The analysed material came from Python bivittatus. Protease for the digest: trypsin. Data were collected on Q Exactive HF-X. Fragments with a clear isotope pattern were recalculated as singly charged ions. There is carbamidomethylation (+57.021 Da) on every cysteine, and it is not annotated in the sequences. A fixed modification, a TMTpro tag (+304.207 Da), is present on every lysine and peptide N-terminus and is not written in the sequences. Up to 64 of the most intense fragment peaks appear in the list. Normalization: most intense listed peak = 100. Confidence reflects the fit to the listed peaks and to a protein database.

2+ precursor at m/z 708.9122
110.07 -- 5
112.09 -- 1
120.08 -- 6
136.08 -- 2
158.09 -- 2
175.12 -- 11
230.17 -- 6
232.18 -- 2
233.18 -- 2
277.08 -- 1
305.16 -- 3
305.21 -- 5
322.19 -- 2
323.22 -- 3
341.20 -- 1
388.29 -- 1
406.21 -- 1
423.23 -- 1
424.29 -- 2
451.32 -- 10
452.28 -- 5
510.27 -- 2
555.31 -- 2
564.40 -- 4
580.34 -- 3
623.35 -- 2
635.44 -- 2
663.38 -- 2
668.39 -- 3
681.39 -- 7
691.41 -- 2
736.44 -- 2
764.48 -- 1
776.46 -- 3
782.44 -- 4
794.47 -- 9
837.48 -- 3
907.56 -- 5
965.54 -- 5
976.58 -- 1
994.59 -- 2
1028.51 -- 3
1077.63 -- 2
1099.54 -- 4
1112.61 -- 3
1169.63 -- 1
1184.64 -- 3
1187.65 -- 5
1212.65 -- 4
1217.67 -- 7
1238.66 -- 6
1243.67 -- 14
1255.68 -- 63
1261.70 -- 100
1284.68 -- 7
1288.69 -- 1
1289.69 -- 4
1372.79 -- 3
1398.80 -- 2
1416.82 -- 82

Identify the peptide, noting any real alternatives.
FQTLLSTFR
Match confidence: near certain
Competing matches: none

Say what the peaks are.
{"175.12": "y1+", "322.19": "y2+", "423.23": "y3+", "510.27": "y4+", "623.35": "y5+", "736.44": "y6+", "837.48": "y7+", "965.54": "y8+", "452.28": "b1+", "580.34": "b2+", "681.39": "b3+", "794.47": "b4+", "907.56": "b5+", "994.59": "b6+", "158.09": "y1-NH3+", "305.16": "y2-NH3+", "406.21": "y3-NH3+", "663.38": "b3-H2O+", "776.46": "b4-H2O+", "976.58": "b6-H2O+", "1077.63": "b7-H2O+", "424.29": "a1+", "1416.82": "precursor+", "112.09": "imm R-NH3", "120.08": "imm F", "305.21": "whole tag"}

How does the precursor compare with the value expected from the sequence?
The theoretical value, m/z 708.9121, yields a relative error of +0.1 ppm.

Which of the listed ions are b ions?
b1, b2, b3, b4, b5 and b6.

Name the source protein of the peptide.
GDH/6PGL endoplasmic bifunctional protein (H6PD, A0A9F2R9E2), residues 554 to 562.